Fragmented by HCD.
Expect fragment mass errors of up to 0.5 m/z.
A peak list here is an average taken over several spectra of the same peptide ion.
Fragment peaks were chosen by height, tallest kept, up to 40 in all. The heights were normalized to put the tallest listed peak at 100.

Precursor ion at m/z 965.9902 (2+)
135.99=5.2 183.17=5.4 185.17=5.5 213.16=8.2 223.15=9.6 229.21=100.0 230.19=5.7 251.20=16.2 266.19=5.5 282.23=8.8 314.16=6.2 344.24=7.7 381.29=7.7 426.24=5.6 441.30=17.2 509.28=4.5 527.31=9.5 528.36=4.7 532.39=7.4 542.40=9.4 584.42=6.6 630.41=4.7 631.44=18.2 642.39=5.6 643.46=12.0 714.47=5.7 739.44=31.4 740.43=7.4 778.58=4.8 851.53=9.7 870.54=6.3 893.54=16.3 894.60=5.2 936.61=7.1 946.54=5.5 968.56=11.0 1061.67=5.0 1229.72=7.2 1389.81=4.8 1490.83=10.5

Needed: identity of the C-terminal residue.
L/I (leucine or isoleucine).

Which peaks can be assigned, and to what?
223.15 a2 | 229.21 y2 | 251.20 b2 | 344.24 y3 | 441.30 y4 | 532.39 b5 | 542.40 y5 | 631.44 b6 | 778.58 b7 | 870.54 y8 | 893.54 b8 | 894.60 b8 isotope | 936.61 a9 | 946.54 b9-H2O | 1061.67 b10 | 1229.72 b12 | 1389.81 b13 | 1490.83 b14

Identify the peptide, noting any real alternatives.
HLPLAVFDAPPAC(+57.02)TPDPL
Probability: 0.99
Alternative assignments: none

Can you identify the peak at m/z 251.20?
The ion b2 gives the peak at m/z 251.20; it corresponds to the first 2 residues (HL), charge 1+.